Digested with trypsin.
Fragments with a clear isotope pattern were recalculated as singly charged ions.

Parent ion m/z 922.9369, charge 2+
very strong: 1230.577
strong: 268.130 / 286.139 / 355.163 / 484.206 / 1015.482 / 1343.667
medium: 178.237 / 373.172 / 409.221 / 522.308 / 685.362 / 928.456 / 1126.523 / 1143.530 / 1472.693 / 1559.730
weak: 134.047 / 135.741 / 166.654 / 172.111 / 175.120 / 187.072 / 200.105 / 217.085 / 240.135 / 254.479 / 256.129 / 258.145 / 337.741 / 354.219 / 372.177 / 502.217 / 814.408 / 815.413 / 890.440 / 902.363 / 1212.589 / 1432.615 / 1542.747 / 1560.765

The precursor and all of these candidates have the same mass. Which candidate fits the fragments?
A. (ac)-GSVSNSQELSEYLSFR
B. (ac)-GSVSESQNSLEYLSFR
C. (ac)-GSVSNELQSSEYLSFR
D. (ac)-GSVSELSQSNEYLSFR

D

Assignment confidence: 0.99
Peak assignments: 175.12 = y(1), 409.22 = y(3), 522.31 = y(4), 685.36 = y(5), 814.41 = y(6), 928.46 = y(7), 1015.48 = y(8), 1143.53 = y(9), 1230.58 = y(10), 1343.67 = y(11), 1472.69 = y(12), 1559.73 = y(13), 187.07 = b(2), 286.14 = b(3), 373.17 = b(4), 502.22 = b(5), 1126.52 = y(9)-NH3, 268.13 = b(3)-H2O, 355.16 = b(4)-H2O, 484.21 = b(5)-H2O, 258.15 = a(3)